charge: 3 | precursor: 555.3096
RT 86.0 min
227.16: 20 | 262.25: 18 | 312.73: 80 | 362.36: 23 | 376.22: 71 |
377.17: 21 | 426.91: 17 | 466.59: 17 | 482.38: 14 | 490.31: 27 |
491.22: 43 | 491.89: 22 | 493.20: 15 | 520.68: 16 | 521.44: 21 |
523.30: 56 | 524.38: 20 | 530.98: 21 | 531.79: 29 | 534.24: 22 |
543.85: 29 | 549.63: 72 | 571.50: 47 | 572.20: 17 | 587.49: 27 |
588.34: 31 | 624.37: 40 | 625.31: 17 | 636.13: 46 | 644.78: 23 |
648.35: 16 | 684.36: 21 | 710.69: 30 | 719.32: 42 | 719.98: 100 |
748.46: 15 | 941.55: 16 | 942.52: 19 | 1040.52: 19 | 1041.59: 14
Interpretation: LLASANLEEVTM[Oxidation]K[TMT6plex]
Conf.: 99%
Lower-ranked matches: none found
PTMs: oxidation on M12 and a TMT 6/10/11-plex tag on K13; Chemical formula: C69[13C]4H127N16[15N]O24S; Theoretical neutral mass: 1662.9065 Da; Precursor mass error: +0.3 ppm; Matched intensity: 62%; Cleavages seen: 8 of 12; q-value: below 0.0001; Organism: Homo sapiens; Stretches of unproven order: S4-L7
Ion assignments:
- 227.16: b2
- 262.25: y2++
- 312.73: y3++
- 362.36: y4++
- 376.22: y1
- 377.17: y1 13C
- 426.91: y5++
- 482.38: y6-H2O++
- 491.22: y6++
- 520.68: b10++
- 523.30: y2
- 524.38: y2 13C
- 549.63: p-H2O+++
- 571.50: b11++
- 624.37: y3
- 625.31: y3 13C
- 636.13: b12-H2O++
- 644.78: b12++
- 684.36: y10++
- 719.32: y11++
- 941.55: b9
- 1040.52: b10
- 1041.59: b10 13C

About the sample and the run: Sample organism: Homo sapiens. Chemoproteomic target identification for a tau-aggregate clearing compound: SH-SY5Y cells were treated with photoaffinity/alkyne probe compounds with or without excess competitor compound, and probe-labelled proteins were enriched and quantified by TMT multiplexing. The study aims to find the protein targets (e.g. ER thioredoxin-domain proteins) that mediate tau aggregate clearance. Protease: trypsin. The spectra come from Orbitrap Fusion Lumos, and fragmentation was by CID. Low-resolution MS/MS; allow 0.5 m/z on fragment masses.